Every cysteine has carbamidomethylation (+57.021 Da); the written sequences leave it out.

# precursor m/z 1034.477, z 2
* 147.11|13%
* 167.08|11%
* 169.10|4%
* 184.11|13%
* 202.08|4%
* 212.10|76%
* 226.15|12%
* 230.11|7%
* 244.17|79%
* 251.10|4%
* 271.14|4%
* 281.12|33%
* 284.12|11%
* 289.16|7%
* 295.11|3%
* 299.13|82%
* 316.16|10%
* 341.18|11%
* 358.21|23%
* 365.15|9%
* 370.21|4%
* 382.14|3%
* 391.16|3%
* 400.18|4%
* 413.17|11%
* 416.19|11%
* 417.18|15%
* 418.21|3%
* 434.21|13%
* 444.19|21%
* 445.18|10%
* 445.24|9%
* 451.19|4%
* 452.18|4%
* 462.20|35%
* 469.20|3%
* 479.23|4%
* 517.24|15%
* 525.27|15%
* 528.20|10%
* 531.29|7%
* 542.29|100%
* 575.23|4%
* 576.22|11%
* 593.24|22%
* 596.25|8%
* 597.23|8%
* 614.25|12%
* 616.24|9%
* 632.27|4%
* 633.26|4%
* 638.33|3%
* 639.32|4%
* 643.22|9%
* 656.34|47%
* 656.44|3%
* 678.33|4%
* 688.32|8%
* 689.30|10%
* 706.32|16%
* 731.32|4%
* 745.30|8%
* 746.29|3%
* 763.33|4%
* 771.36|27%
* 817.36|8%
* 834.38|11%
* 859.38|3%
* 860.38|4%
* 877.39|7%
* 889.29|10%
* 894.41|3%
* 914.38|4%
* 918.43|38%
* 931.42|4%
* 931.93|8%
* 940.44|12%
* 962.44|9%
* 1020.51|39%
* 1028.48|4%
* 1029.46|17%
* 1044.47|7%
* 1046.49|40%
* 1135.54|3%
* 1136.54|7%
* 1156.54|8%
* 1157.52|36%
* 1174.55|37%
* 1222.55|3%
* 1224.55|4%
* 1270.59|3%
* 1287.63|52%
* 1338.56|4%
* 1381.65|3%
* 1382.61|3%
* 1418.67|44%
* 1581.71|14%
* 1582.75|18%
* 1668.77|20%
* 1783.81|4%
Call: STPNSYMLQQFDNPSNPK
Confidence: 99%
Runners-up: nothing close
Theoretical neutral mass: 2066.9368 Da
Matched intensity: 68%
Bonds covered: 14 of 17
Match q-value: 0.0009
Organism: Glycine max
Neutral mass: 2066.939 Da
Residues the ladder does not order: S1-T2, P3-N4, S5-Y6
Peaks accounted for: 147.11 is y1, 184.11 is int. PN-CO, 202.08 is int. NS, 212.10 is int. PN, 226.15 is y2-H2O, 244.17 is y2, 251.10 is int. SY, 281.12 is int. PNS-H2O, 295.11 is int. YM, 299.13 is int. PNS, 341.18 is y3-NH3, 358.21 is y3, 365.15 is int. NSY, 370.21 is int. LQQ, 391.16 is int. QFD, 400.18 is b4, 445.24 is y4, 462.20 is int. PNSY, 469.20 is b5-H2O, 525.27 is y5-NH3, 542.29 is y5, 593.24 is int. PNSYM, 632.27 is b6-H2O, 638.33 is y6-H2O, 639.32 is y6-NH3, 656.34 is y6, 706.32 is int. PNSYML, 771.36 is y7, 918.43 is y8, 931.42 is y16-H2O²⁺, 931.93 is y16-NH3²⁺, 940.44 is y16²⁺, 1028.48 is y9-H2O, 1029.46 is y9-NH3, 1046.49 is y9, 1156.54 is y10-H2O, 1157.52 is y10-NH3, 1174.55 is y10, 1270.59 is y11-NH3, 1287.63 is y11, 1418.67 is y12, 1668.77 is y14

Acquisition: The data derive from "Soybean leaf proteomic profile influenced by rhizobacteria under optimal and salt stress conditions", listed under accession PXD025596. The sample originates from Glycine max. Conditions of this sample: material: leaf; setting: growth chamber, vermiculite; time: 28 days after planting. Digestion was done with trypsin. Tandem mass spectra were obtained on Q Exactive HF.